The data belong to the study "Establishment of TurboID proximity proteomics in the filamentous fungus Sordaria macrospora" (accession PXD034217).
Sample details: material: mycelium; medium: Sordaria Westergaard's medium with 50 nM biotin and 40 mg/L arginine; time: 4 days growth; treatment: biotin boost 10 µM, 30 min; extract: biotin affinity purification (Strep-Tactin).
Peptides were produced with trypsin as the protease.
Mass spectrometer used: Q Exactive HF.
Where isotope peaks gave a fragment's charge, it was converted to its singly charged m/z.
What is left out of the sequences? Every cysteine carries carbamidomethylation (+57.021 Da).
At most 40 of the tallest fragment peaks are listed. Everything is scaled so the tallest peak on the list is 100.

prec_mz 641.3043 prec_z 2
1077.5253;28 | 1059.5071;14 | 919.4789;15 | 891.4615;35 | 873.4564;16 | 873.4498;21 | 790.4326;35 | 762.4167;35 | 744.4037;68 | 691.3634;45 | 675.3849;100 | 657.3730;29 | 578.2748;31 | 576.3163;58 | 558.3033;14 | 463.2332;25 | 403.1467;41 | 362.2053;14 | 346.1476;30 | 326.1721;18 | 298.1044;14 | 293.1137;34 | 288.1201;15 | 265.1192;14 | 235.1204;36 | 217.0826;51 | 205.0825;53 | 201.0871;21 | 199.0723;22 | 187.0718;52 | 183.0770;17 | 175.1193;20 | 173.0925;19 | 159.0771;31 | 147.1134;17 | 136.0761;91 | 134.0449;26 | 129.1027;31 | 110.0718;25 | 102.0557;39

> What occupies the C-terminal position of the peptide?
It is aspartate (D).

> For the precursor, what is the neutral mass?
1280.594 Da. Working: subtract the proton mass 1.00728 from the m/z, then multiply by 2.

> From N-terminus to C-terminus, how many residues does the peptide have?
12 residues long.

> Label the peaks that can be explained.
134.0449 [y1 +D], 205.0825 [y2 +A], 235.1204 [b2 +HP], 463.2332 [b4 +EV], 576.3163 [b5 +L], 675.3849 [b6 +V], 762.4167 [b7 +S], 891.4615 [b8 +E], 1077.5253 [b10 +AD], 187.0718 [y2-H2O], 558.3033 [b5-H2O], 657.3730 [b6-H2O], 744.4037 [b7-H2O], 873.4498 [b8-H2O], 1059.5071 [b10-H2O], 173.0925 [int(EA-CO)], 183.0770 [int(EA-H2O)], 199.0723 [int(SE-H2O)], 201.0871 [int(EA)], 217.0826 [int(SE)], 288.1201 [int(SEA)], 326.1721 [int(PEV)], 403.1467 [int(SEAD)], 102.0557 [immonium E], 110.0718 [immonium H]

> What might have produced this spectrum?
{"HPEVLVSEADAD": "99%"}